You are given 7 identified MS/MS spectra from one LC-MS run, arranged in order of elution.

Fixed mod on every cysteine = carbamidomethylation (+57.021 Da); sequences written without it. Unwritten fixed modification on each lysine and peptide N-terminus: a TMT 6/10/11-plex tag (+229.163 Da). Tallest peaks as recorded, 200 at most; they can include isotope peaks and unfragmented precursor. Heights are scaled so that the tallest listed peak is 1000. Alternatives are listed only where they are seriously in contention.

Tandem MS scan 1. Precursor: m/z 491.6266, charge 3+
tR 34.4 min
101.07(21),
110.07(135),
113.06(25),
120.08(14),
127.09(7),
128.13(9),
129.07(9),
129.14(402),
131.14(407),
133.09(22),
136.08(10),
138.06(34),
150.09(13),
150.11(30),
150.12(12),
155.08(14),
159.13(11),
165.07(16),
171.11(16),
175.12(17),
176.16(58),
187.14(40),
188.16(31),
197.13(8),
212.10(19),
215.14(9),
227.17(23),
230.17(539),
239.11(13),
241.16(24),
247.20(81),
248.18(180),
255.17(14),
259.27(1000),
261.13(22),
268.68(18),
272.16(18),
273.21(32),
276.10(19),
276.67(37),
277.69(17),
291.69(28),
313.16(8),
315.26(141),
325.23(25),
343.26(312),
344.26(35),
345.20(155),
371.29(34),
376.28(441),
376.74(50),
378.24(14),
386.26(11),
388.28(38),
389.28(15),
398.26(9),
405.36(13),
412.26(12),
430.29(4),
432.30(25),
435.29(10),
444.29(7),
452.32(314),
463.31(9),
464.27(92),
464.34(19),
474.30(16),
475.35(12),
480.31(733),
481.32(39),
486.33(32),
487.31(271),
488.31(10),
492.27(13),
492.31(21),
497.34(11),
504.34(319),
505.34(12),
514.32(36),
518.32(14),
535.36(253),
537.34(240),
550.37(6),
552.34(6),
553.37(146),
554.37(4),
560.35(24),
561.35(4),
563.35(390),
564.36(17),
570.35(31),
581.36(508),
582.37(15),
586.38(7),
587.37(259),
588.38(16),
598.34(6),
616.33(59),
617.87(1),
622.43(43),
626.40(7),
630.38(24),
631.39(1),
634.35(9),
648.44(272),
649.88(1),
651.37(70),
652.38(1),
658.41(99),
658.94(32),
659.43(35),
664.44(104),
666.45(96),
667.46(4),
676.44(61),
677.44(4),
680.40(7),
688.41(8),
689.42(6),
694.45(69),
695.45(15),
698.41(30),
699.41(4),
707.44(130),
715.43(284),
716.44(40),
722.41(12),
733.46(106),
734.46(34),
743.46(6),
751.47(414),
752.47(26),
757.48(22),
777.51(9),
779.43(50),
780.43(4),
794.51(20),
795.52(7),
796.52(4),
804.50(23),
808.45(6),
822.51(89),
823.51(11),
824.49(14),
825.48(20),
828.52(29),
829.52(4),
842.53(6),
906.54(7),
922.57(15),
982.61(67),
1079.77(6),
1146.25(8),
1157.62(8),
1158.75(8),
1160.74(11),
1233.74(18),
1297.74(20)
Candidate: LHTLGAM[+15.9949]QK (firm, 99%)
Chemical formula: C59[13C]8H115N15[15N]2O17S
What each peak is: 376.28: y1 +K, 504.34: y2 +Q, 651.37: y3 +M[+15.9949], 722.41: y4 +A, 779.43: y5 +G, 343.26: b1 +L, 480.31: b2 +H, 581.36: b3 +T, 694.45: b4 +L, 751.47: b5 +G, 822.51: b6 +A, 486.33: y2-H2O, 487.31: y2-NH3, 587.37: y3-CH4SO, 634.35: y3-NH3, 658.41: y4-CH4SO, 715.43: y5-CH4SO, 828.52: y6-CH4SO, 563.35: b3-H2O, 676.44: b4-H2O, 733.46: b5-H2O, 804.50: b6-H2O, 315.26: a1, 452.32: a2, 553.37: a3, 666.45: a4, 794.51: a6, 129.07: GA internal, 171.11: LG internal, 187.14: TL-CO internal, 197.13: TL-H2O internal, 215.14: TL internal, 239.11: HT internal, 272.16: TLG internal, 276.10: M[+15.9949]Q internal, 101.07: immonium Q, 110.07: immonium H, 230.17: cleaved tag, 128.13: reporter, 129.14: reporter, 131.14: reporter, 344.26: b1 M+1, 481.32: b2 M+1, 488.31: y2-NH3 M+1, 505.34: y2 M+1, 554.37: a3 M+1, 564.36: b3-H2O M+1, 582.37: b3 M+1, 588.38: y3-CH4SO M+1, 652.38: y3 M+1, 667.46: a4 M+1, 677.44: b4-H2O M+1, 695.45: b4 M+1, 716.44: y5-CH4SO M+1, 734.46: b5-H2O M+1, 752.47: b5 M+1, 780.43: y5 M+1, 795.52: a6 M+1, 796.52: a6 M+2, 823.51: b6 M+1, 829.52: y6-CH4SO M+1

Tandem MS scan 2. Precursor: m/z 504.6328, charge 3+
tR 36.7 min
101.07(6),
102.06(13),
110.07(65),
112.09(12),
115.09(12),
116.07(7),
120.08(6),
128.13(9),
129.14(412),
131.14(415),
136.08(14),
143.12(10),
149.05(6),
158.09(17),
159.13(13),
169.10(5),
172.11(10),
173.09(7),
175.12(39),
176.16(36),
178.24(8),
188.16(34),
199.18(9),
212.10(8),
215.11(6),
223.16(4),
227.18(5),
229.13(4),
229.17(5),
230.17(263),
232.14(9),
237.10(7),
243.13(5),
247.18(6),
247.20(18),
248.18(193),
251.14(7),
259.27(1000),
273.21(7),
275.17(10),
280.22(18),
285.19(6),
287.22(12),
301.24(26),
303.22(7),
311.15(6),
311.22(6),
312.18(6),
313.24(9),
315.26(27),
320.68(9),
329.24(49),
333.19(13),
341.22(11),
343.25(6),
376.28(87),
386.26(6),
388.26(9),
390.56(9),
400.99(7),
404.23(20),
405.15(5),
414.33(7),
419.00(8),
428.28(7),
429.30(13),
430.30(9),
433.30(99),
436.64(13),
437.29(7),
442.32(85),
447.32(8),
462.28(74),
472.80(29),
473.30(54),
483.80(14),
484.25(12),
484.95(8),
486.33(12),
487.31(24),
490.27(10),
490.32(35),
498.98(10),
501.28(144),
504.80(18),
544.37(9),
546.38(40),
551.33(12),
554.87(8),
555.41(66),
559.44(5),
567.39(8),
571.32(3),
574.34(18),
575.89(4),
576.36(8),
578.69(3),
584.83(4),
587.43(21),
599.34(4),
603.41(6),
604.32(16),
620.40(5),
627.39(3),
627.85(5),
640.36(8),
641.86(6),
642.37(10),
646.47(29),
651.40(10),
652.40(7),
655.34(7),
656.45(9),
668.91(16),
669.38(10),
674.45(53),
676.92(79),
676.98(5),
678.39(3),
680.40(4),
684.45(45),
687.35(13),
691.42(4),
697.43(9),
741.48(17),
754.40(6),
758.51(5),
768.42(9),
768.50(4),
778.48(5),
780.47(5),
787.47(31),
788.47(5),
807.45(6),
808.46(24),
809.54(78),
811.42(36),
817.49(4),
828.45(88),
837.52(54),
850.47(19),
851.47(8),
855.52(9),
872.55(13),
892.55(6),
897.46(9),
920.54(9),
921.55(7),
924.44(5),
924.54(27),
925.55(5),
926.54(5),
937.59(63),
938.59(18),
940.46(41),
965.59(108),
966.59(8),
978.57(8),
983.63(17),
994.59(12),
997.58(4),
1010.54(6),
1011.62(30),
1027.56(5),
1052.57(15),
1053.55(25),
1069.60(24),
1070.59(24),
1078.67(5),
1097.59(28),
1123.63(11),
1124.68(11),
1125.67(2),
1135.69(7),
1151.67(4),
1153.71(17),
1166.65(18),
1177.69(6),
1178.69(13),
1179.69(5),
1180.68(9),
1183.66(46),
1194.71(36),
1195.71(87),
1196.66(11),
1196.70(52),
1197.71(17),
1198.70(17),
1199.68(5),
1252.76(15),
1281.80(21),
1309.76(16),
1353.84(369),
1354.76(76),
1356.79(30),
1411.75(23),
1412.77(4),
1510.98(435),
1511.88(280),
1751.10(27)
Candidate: VLLEGNRPATGR (firm, 99%)
Chemical formula: C62[13C]4H115N20[15N]O19
What each peak is: 175.12: y1 +R, 232.14: y2 +G, 333.19: y3 +T, 404.23: y4 +A, 501.28: y5 +P, 251.14: y5^2+, 828.45: y8 +GNR, 1183.66: y11 +LLE, 329.24: b1 +V, 442.32: b2 +L, 555.41: b3 +L, 684.45: b4 +E, 741.48: b5 +G, 855.52: b6 +N, 1011.62: b7 +R, 158.09: y1-NH3, 215.11: y2-NH3, 484.25: y5-NH3, 640.36: y6-NH3, 320.68: y6-NH3^2+, 754.40: y7-NH3, 811.42: y8-NH3, 940.46: y9-NH3, 1052.57: y10-H2O, 1053.55: y10-NH3, 994.59: b7-NH3, 301.24: a1, 414.33: a2, 656.45: a4, 983.63: a7, 1511.88: precursor, 102.06: immonium E, 112.09: immonium R-NH3, 230.17: cleaved tag, 128.13: reporter, 129.14: reporter, 131.14: reporter

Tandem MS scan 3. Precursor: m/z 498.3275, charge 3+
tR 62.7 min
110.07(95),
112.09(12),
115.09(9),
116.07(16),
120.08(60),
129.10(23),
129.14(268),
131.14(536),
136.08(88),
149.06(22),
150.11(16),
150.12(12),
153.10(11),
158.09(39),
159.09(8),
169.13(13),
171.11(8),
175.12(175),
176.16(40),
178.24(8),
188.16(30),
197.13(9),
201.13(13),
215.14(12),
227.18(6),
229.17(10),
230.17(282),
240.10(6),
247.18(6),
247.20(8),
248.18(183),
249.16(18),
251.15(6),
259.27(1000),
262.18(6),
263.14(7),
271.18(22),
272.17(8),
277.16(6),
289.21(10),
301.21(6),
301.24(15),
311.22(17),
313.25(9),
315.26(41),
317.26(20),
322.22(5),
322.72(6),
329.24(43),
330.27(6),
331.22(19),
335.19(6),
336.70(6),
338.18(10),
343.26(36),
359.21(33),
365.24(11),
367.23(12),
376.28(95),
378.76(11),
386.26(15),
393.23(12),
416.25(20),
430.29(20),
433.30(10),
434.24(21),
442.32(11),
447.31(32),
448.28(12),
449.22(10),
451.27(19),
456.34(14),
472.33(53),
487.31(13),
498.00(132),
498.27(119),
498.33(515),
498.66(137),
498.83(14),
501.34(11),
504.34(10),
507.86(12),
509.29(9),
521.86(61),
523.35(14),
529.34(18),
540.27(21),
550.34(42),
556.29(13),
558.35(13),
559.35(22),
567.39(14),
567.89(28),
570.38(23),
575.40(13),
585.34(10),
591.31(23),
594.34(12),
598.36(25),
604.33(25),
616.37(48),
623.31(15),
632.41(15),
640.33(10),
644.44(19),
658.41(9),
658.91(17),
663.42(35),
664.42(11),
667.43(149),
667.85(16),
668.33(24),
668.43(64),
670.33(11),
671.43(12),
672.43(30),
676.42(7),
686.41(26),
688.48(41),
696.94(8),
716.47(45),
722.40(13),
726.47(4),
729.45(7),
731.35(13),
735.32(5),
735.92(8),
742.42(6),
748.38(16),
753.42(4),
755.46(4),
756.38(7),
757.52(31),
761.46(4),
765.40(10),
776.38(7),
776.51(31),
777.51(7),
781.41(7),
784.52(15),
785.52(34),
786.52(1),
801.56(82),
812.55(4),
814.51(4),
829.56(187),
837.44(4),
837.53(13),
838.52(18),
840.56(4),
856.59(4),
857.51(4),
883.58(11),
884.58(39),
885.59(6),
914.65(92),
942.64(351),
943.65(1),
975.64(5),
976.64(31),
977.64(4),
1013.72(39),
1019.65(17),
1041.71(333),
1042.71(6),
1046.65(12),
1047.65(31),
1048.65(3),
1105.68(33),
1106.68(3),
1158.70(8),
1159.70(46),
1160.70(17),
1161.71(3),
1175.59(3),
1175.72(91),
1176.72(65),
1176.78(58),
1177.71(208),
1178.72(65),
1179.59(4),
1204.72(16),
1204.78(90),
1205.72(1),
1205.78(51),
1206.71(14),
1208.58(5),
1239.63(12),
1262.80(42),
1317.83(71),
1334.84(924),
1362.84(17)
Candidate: EKLIVYLR via the M+1 peak (firm, 99%)
Chemical formula: C65[13C]8H124N14[15N]2O16
What each peak is: 175.12: y1 +R, 451.27: y3 +YL, 550.34: y4 +V, 663.42: y5 +I, 776.51: y6 +L, 567.39: y7^2+ +K, 359.21: b1 +E, 716.47: b2 +K, 829.56: b3 +L, 942.64: b4 +I, 1041.71: b5 +V, 1204.78: b6 +Y, 158.09: y1-NH3, 271.18: y2-NH3, 434.24: y3-NH3, 331.22: a1, 688.48: a2, 801.56: a3, 914.65: a4, 1013.72: a5, 1176.78: a6, 498.00: precursor^3+, 112.09: immonium R-NH3, 136.08: immonium Y, 230.17: cleaved tag, 129.14: reporter, 131.14: reporter, 498.33: precursor^3+ M+1, 498.66: precursor^3+ M+2, 567.89: y7^2+ M+1, 664.42: y5 M+1, 777.51: y6 M+1, 943.65: b4 M+1, 1042.71: b5 M+1, 1205.78: b6 M+1

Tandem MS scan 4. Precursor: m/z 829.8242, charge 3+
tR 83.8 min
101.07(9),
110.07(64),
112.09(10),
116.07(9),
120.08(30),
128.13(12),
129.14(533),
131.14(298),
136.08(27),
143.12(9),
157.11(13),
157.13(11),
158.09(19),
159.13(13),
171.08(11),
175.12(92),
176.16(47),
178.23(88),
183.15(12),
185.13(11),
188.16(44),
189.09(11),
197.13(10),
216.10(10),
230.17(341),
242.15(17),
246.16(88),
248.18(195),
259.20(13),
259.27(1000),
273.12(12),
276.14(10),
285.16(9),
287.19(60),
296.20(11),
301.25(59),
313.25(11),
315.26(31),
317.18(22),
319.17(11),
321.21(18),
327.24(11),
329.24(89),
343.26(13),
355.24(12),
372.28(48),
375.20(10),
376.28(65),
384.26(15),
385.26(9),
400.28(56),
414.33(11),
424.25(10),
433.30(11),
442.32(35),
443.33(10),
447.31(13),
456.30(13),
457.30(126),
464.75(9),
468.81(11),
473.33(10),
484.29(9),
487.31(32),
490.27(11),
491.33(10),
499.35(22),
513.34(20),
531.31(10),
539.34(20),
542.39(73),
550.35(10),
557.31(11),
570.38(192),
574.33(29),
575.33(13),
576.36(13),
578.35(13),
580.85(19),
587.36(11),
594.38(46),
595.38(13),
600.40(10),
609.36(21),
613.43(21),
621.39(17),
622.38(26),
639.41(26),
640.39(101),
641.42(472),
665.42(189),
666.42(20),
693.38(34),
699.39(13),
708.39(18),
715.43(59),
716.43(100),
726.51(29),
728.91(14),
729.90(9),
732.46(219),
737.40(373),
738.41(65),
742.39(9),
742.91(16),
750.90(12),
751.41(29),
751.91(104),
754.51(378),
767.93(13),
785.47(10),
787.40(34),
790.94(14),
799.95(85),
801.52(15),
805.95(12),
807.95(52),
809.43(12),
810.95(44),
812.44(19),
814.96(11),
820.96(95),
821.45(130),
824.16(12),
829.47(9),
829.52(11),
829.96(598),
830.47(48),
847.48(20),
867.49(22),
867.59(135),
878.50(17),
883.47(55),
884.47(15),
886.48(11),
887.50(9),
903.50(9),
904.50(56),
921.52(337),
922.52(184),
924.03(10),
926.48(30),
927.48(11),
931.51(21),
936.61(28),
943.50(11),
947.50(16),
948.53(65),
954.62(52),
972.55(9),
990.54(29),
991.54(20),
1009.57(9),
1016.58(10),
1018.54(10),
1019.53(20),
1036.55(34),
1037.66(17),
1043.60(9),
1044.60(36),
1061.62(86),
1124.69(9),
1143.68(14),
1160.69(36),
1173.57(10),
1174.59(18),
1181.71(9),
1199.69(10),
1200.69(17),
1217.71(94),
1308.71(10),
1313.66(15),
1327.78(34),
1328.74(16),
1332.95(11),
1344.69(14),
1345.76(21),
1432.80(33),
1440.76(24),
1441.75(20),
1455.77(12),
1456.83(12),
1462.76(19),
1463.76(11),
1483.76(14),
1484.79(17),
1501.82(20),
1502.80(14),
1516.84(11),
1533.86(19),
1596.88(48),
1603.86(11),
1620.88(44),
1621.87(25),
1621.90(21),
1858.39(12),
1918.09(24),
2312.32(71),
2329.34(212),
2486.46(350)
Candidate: GLGIAIISTSQGVLTDKEAR (firm, 99%)
Chemical formula: C103[13C]8H193N27[15N]2O34
What each peak is: 175.12: y1 +R, 246.16: y2 +A, 375.20: y3 +E, 732.46: y4 +K, 847.48: y5 +D, 424.25: y5^2+, 948.53: y6 +T, 1061.62: y7 +L, 531.31: y7^2+, 1160.69: y8 +V, 580.85: y8^2+, 1217.71: y9 +G, 609.36: y9^2+, 1345.76: y10 +Q, 1432.80: y11 +S, 1533.86: y12 +T, 1620.88: y13 +S, 810.95: y13^2+, 867.49: y14^2+ +I, 924.03: y15^2+ +I, 1918.09: y16 +A, 1044.60: y18^2+ +GI, 287.19: b1 +G, 400.28: b2 +L, 457.30: b3 +G, 570.38: b4 +I, 641.42: b5 +A, 754.51: b6 +I, 867.59: b7 +I, 954.62: b8 +S, 1327.78: b12, 157.11: y1-H2O, 158.09: y1-NH3, 715.43: y4-NH3, 931.51: y6-NH3, 1199.69: y9-H2O, 1200.69: y9-NH3, 1328.74: y10-NH3, 708.39: y11-NH3^2+, 1516.84: y12-NH3, 1603.86: y13-NH3, 936.61: b8-H2O, 1037.66: b9-H2O, 1124.69: b10-H2O, 259.20: a1, 372.28: a2, 542.39: a4, 613.43: a5, 726.51: a6, 824.16: precursor-NH3^3+, 242.15: GIA internal, 273.12: SQG internal, 285.16: QGV internal, 355.24: LGIA internal, 101.07: immonium Q, 112.09: immonium R-NH3, 230.17: cleaved tag, 128.13: reporter, 129.14: reporter, 131.14: reporter, 1621.87: y13 M+1

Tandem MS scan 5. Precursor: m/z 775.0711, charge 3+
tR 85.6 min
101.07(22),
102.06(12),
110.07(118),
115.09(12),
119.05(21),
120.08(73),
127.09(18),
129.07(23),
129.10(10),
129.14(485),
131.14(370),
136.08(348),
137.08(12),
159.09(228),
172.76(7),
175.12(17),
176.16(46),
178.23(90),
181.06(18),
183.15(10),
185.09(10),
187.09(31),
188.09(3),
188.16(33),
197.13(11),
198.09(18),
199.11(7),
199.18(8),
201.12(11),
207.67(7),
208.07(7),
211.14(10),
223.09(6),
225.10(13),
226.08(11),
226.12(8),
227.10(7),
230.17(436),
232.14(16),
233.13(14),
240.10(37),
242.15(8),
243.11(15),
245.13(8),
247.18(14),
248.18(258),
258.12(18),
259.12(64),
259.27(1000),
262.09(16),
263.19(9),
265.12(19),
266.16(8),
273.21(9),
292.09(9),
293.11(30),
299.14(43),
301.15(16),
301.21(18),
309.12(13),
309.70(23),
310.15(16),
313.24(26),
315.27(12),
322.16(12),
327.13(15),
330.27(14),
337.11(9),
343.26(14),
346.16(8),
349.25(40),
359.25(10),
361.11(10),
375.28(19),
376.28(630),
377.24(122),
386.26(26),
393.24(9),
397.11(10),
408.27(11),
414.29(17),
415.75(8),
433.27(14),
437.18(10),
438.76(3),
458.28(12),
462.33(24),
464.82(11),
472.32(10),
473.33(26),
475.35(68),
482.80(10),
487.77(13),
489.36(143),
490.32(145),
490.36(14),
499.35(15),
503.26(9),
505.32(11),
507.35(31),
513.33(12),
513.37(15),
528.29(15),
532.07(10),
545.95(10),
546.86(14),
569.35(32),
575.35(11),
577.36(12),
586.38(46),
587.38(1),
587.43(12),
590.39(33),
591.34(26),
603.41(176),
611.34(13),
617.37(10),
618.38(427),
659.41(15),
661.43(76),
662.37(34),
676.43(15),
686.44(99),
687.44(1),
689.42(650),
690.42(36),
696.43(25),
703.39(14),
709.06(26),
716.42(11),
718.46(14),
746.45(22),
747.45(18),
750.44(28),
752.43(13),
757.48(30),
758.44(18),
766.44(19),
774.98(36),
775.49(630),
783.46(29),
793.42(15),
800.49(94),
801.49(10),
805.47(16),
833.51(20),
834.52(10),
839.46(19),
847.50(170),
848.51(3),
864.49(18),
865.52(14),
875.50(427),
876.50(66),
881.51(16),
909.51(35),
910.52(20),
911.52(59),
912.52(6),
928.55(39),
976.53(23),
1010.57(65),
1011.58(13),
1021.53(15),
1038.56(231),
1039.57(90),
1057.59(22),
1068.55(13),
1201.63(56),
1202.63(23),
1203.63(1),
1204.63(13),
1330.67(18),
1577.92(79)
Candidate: FLQAWYYEQNM[+15.9949]NIK via the M+1 peak (firm, 98%)
Chemical formula: C103[13C]8H162N22[15N]2O28S
What each peak is: 376.28: y1 +K, 489.36: y2 +I, 603.41: y3 +N, 750.44: y4 +M[+15.9949], 864.49: y5 +N, 377.24: b1 +F, 490.32: b2 +L, 618.38: b3 +Q, 689.42: b4 +A, 875.50: b5 +W, 1038.56: b6 +Y, 1201.63: b7 +Y, 1330.67: b8 +E, 359.25: y1-NH3, 586.38: y3-NH3, 686.44: y4-CH4SO, 800.49: y5-CH4SO, 928.55: y6-CH4SO, 1057.59: y7-CH4SO, 1021.53: b6-NH3, 349.25: a1, 462.33: a2, 590.39: a3, 661.43: a4, 847.50: a5, 1010.57: a6, 242.15: LQ internal, 243.11: QN internal, 258.12: AW internal, 262.09: NM[+15.9949] internal, 265.12: YE-CO internal, 293.11: YE internal, 299.14: YY-CO internal, 327.13: YY internal, 101.07: immonium Q, 102.06: immonium E, 120.08: immonium F, 136.08: immonium Y, 159.09: immonium W, 230.17: cleaved tag, 129.14: reporter, 131.14: reporter, 137.08: immonium Y M+1, 490.36: y2 M+1, 587.38: y3-NH3 M+1, 687.44: y4-CH4SO M+1, 690.42: b4 M+1, 801.49: y5-CH4SO M+1, 848.51: a5 M+1, 876.50: b5 M+1, 1011.58: a6 M+1, 1039.57: b6 M+1, 1202.63: b7 M+1, 1203.63: b7 M+2

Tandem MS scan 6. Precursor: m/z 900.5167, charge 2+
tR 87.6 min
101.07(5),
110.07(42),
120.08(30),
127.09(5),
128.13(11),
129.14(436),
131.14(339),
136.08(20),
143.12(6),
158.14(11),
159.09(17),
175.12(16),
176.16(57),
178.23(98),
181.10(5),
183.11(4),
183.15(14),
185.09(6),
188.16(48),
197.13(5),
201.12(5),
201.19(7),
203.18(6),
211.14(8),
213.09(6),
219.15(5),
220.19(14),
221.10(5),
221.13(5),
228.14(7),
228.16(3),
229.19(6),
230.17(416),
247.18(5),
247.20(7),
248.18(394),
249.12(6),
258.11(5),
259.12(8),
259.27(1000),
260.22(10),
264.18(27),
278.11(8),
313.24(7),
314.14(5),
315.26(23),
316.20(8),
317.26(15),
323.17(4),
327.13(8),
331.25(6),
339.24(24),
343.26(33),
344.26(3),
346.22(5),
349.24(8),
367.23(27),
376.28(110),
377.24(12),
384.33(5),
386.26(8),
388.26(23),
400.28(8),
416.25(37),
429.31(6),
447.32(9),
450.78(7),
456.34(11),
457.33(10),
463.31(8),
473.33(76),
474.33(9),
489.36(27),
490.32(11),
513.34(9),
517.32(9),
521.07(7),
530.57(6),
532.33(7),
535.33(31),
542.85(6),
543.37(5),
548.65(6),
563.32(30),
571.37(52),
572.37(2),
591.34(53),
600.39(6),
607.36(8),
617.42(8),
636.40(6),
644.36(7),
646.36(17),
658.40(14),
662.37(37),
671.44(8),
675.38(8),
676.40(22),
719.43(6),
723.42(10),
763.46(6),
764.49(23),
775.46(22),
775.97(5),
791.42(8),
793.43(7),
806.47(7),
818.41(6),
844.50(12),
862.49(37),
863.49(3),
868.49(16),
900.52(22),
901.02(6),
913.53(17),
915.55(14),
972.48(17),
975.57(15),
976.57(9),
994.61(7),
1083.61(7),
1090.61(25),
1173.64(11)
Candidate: LLDSFGITSYPK via the M+1 peak (good, 85%)
Chemical formula: C79[13C]8H137N15[15N]2O23
What each peak is: 376.28: y1 +K, 473.33: y2 +P, 636.40: y3 +Y, 723.42: y4 +S, 343.26: b1 +L, 456.34: b2 +L, 571.37: b3 +D, 658.40: b4 +S, 862.49: b6 +FG, 975.57: b7 +I, 315.26: a1, 543.37: a3, 120.08: immonium F, 136.08: immonium Y, 230.17: cleaved tag, 128.13: reporter, 129.14: reporter, 131.14: reporter, 344.26: b1 M+1, 474.33: y2 M+1, 572.37: b3 M+1, 863.49: b6 M+1, 976.57: b7 M+1

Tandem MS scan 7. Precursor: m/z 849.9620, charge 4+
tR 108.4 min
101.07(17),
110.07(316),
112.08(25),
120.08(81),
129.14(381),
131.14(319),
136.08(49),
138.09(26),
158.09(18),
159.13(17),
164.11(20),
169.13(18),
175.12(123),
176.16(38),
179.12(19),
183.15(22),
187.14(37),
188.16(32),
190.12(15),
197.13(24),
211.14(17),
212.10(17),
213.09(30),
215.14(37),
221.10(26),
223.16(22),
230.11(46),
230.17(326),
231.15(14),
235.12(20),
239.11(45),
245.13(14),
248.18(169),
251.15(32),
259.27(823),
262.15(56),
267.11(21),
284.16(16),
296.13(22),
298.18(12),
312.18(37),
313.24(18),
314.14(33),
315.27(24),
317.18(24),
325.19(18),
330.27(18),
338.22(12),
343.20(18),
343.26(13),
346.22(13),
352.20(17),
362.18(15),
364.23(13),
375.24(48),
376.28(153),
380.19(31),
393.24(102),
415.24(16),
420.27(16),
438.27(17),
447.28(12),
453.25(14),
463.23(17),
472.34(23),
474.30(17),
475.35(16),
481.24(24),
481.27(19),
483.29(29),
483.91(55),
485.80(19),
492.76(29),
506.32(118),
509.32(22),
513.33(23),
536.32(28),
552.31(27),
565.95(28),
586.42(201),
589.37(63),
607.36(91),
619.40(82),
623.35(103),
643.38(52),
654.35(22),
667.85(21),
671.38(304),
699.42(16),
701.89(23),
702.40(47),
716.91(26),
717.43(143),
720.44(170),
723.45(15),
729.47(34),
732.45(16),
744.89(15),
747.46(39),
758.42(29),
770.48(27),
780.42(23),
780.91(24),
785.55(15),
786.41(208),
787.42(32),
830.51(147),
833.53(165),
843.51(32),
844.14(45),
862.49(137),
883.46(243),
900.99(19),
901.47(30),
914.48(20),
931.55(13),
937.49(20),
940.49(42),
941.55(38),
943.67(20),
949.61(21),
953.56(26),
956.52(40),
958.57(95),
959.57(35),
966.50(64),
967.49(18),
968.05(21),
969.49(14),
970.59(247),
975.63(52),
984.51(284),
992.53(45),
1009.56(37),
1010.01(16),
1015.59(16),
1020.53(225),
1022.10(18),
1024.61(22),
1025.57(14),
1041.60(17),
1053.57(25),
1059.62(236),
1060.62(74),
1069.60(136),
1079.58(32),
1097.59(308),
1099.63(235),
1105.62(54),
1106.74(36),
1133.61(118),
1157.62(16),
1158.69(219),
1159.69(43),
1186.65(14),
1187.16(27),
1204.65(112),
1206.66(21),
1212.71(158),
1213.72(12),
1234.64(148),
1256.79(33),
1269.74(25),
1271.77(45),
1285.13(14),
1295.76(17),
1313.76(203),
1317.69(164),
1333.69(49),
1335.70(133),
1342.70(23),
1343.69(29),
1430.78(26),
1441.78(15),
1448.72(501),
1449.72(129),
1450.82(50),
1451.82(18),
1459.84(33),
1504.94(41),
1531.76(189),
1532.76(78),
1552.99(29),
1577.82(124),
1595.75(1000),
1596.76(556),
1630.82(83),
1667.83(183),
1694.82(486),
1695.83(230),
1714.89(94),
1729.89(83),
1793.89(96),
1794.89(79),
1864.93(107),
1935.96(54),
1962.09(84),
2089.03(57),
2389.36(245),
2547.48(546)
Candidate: GGHAAYPHLAEDM[+15.9949]VVAASTLVTQLQTIISR via the M+2 peak (firm, 99%)
Chemical formula: C146[13C]4H245N40[15N]O46S
What each peak is: 175.12: y1 +R, 262.15: y2 +S, 375.24: y3 +I, 589.37: y5 +TI, 717.43: y6 +Q, 830.51: y7 +L, 958.57: y8 +Q, 1059.62: y9 +T, 1158.69: y10 +V, 1271.77: y11 +L, 481.27: b3 +GGH, 552.31: b4 +A, 623.35: b5 +A, 312.18: b5^2+, 786.41: b6 +Y, 883.46: b7 +P, 1020.53: b8 +H, 1133.61: b9 +L, 1204.65: b10 +A, 1333.69: b11 +E, 1448.72: b12 +D, 1595.75: b13 +M[+15.9949], 1694.82: b14 +V, 1793.89: b15 +V, 1864.93: b16 +A, 1935.96: b17 +A, 158.09: y1-NH3, 245.13: y2-NH3, 179.12: y3-H2O^2+, 699.42: y6-H2O, 941.55: y8-NH3, 1041.60: y9-H2O, 1531.76: b13-CH4SO, 1630.82: b14-CH4SO, 1729.89: b15-CH4SO, 758.42: a6, 992.53: a8, 1105.62: a9, 212.10: AAS-H2O internal, 230.11: AAS internal, 325.19: TQL-H2O internal, 343.20: TQL internal, 101.07: immonium Q, 110.07: immonium H, 136.08: immonium Y, 230.17: cleaved tag, 129.14: reporter, 131.14: reporter, 787.42: b6 M+1, 959.57: y8 M+1, 1060.62: y9 M+1, 1159.69: y10 M+1, 1449.72: b12 M+1, 1532.76: b13-CH4SO M+1, 1596.76: b13 M+1, 1695.83: b14 M+1, 1794.89: b15 M+1

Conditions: Origin (species): Bacillus subtilis PY79. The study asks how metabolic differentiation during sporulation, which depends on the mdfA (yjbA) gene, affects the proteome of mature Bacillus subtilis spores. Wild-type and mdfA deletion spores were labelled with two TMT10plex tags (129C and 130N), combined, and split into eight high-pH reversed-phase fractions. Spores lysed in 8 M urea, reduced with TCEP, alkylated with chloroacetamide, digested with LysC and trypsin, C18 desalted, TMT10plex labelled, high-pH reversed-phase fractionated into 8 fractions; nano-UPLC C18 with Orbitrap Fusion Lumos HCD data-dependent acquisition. Experimental condition: strain: PY79; material: mature spores; extract: high pH reversed-phase peptide fraction; fraction: 7. For digestion, trypsin was used.